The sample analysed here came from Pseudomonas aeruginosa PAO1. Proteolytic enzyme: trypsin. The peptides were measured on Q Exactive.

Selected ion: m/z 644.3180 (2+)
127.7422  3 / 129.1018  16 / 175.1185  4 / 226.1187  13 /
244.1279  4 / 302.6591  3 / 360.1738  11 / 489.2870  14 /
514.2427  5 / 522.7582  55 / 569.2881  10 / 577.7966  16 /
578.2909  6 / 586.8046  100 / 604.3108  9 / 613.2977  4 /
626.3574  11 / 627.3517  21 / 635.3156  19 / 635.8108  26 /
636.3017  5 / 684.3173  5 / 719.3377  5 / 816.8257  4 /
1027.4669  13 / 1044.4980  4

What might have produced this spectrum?
DKPIDDDRGTR 99%

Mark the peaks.
y1 175.12, b2-H2O 226.12, b2 244.13, y5^2+ 302.66, y6^2+ 360.17, y4 489.29, y9-NH3^2+ 514.24, y9^2+ 522.76, b5 569.29, y10-H2O^2+ 577.80, y10-NH3^2+ 578.29, y10^2+ 586.80, y5 604.31, precursor-H2O^2+ 635.32, precursor-NH3^2+ 635.81, b6 684.32, y6 719.34, y9-NH3 1027.47, y9 1044.50